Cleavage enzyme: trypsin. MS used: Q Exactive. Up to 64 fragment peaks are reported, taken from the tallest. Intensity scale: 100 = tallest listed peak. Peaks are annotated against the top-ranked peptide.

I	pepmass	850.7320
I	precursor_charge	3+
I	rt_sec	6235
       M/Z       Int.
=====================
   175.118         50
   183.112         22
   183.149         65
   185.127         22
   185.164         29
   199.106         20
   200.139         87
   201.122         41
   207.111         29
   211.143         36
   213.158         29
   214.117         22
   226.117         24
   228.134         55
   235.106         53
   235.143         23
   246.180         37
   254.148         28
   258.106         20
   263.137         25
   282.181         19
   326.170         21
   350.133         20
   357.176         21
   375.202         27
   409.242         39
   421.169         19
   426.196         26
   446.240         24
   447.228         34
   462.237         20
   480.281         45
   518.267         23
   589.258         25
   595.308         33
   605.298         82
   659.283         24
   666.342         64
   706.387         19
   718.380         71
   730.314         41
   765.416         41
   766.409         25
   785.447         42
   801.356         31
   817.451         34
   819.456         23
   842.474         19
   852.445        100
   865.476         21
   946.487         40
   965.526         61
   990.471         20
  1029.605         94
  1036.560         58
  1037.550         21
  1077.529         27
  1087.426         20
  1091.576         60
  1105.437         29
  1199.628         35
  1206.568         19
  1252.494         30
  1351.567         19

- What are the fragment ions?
  y8 = 852.445 | y6 = 666.342 | y9 = 965.526 | y10 = 1036.560 | y4 = 480.281 | y7 = 765.416 | b8 = 730.314 | y3 = 409.242 | y2 = 246.180 | y11 = 1199.628 | y5 = 595.308 | b9 = 801.356 | b13 = 1252.494 | b12 = 1105.437 | b7 = 659.283 | b3 = 214.117 | int(DLGA) = 357.176 | int(ADA) = 258.106 | int(DAY) = 350.133 | b12-H2O = 1087.426 | b14 = 1351.567 | int(ADAY) = 421.169

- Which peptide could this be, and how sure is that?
  AAAC(+57.02)DLGAAC(+57.02)SGFVYALSVADAYVK (firm)

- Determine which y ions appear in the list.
  y2, y3, y4, y5, y6, y7, y8, y9, y10 and y11.

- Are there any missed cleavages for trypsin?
  None present.

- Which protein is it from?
  Beta-ketoacyl-[acyl-carrier-protein] synthase III (fabH, A0A0K2G811), residues 103 to 127.